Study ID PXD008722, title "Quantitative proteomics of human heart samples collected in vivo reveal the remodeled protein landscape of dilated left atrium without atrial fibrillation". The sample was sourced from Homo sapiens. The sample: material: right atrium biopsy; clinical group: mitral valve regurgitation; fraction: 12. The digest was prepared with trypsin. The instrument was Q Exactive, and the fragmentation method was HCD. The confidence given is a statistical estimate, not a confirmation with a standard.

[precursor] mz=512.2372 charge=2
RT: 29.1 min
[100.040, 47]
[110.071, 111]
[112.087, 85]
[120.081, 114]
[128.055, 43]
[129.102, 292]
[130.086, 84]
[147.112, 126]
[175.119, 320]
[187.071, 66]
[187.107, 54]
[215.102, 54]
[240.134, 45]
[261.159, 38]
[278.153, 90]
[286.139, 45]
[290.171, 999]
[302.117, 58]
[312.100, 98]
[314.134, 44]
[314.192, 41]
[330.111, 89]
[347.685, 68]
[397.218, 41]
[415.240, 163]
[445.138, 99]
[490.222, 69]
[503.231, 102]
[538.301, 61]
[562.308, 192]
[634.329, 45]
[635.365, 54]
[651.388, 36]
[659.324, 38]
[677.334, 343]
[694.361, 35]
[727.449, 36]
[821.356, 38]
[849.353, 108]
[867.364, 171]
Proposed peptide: C[Pyro-carbamidomethyl]SVDFTRR
Probability correct: 0.75
Observed mass: 1022.460 Da
Fragment ions: y(4)(2+) at 290.171, y(5)-NH3 at 677.334, y(1) at 175.119, y(4)-NH3 at 562.308, y(3)-NH3 at 415.240, Imm-F at 120.081, b(7) at 849.353, precursor-H2O(2+) at 503.231, b(4) at 445.138, b(3)-H2O at 312.100, b(3) at 330.111, Imm-R-NH3 at 112.087, y(5)(2+) at 347.685, a(3) at 302.117, int(VD) at 215.102, int(SV) at 187.107, y(2)-NH3 at 314.192, y(6)(2+) at 397.218, a(7) at 821.356, y(5) at 694.361